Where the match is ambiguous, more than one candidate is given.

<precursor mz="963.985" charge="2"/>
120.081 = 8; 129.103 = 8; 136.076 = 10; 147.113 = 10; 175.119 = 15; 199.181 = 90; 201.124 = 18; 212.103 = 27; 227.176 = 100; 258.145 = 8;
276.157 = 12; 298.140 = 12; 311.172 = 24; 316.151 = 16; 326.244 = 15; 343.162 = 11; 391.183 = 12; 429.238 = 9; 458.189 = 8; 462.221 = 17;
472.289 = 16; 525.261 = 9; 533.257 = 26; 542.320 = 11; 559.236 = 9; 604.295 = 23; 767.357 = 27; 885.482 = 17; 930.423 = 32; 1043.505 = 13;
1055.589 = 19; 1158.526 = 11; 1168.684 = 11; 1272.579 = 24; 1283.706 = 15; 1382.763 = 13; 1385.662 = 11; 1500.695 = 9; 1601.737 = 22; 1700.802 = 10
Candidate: IIVTDINDIYYAAADEK (fairly high)
Mods: none | Elemental formula: C87H135N19O30 | Share of listed intensity explained: 76% | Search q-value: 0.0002 | Neutral mass: 1925.955 Da | Order not shown by the fragments: none
Fragment annotation: 227.176 = b2 | 199.181 = a2 | 930.423 = y8 | 767.357 = y7 | 533.257 = y5 | 1272.579 = y11 | 604.295 = y6 | 1601.737 = y14 | 201.124 = int. VT | 462.221 = y4 | 316.151 = int. VTD | 326.244 = b3 | 1043.505 = y9 | 276.157 = y2 | 391.183 = y3 | 298.140 = int. VTD-H2O | 343.162 = int. DIN | 1158.526 = y10 | 542.320 = b5 | 1385.662 = y12 | 147.113 = y1 | 1700.802 = y15 | 136.076 = imm(Y) | 429.238 = int. IVTD | 1500.695 = y13 | 129.103 = y1-H2O | 258.145 = y2-H2O | 458.189 = int. DIND

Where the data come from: enzyme=trypsin. Run on Q Exactive.